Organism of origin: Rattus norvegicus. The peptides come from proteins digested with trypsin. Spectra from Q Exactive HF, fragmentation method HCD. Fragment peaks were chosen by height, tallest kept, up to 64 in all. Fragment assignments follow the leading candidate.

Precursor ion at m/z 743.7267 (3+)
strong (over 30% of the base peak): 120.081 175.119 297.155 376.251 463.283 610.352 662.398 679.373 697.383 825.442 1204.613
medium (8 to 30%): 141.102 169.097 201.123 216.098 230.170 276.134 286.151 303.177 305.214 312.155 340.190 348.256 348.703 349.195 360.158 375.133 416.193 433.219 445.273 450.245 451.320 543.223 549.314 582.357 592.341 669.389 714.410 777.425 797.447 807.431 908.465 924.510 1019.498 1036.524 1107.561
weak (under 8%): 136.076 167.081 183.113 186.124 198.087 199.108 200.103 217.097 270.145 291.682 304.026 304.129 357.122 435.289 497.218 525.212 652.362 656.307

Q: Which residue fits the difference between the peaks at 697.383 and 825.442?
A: A gap of 128.059 fits glutamine (Q), residue mass 128.059.

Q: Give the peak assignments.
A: 175.119 y1 | 303.177 y2 | 450.245 y3 | 549.314 y4 | 662.398 y5 | 777.425 y6 | 908.465 y7 | 1036.524 y8 | 1107.561 y9 | 1204.613 y10 | 376.251 b1 | 463.283 b2 | 610.352 b3 | 697.383 b4 | 825.442 b5 | 924.510 b6 | 286.151 y2-NH3 | 433.219 y3-NH3 | 1019.498 y8-NH3 | 445.273 b2-H2O | 592.341 b3-H2O | 679.373 b4-H2O | 807.431 b5-H2O | 348.256 a1 | 435.289 a2 | 582.357 a3 | 669.389 a4 | 797.447 a5 | 141.102 PA-CO internal | 169.097 PA internal | 183.113 VT-H2O internal | 198.087 SQ-H2O internal | 199.108 TP internal | 200.103 AQ internal | 201.123 VT internal | 216.098 SQ internal | 270.145 TPA internal | 276.134 FQ internal | 297.155 PAQ internal | 360.158 MDL internal | 375.133 QMD internal | 543.223 PAQMD internal | 656.307 PAQMDL internal | 120.081 immonium F | 305.214 tag ion

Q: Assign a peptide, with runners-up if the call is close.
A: [TMTpro]-ASFSQVTPAQMDLVFQR
Conf.: 99%

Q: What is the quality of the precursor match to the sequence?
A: Theoretical m/z = 743.7268, thus error = -0.1 ppm.

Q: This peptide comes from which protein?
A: Kynurenine/alpha-aminoadipate aminotransferase, mitochondrial (Aadat, Q64602), residues 400 to 416.

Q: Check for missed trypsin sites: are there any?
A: There are none.